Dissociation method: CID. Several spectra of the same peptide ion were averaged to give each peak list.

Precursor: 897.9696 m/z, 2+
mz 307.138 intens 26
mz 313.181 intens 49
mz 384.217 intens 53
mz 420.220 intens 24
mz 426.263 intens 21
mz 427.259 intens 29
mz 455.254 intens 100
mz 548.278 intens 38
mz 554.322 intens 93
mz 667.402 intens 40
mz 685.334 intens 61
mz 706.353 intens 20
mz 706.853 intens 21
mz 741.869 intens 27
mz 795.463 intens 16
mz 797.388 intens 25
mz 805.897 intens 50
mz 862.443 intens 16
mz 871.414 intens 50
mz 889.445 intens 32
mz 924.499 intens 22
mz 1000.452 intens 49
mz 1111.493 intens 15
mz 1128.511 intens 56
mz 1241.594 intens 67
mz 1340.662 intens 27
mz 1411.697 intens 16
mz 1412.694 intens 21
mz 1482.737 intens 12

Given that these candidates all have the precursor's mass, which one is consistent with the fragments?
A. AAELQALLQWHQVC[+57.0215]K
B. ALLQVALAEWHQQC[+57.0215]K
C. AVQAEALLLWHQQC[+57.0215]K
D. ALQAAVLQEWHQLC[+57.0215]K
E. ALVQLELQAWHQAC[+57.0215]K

D

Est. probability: 0.99
Explained peaks: 455.254 b5; 554.322 b6; 1241.594 y9; 685.334 y5; 1128.511 y8; 384.217 b4; 805.897 y13 2+; 871.414 y6; 313.181 b3; 1000.452 y7; 667.402 b7; 548.278 y4; 889.445 prec-NH3 2+; 427.259 a5; 1340.662 y10; 741.869 y12 2+; 307.138 y2; 797.388 y13-NH3 2+; 420.220 y3; 924.499 b9; 706.853 y11 2+ 13C; 1412.694 y11 13C; 706.353 y11 2+; 1411.697 y11; 795.463 b8; 862.443 y14 2+; 1111.493 y8-NH3; 1482.737 y12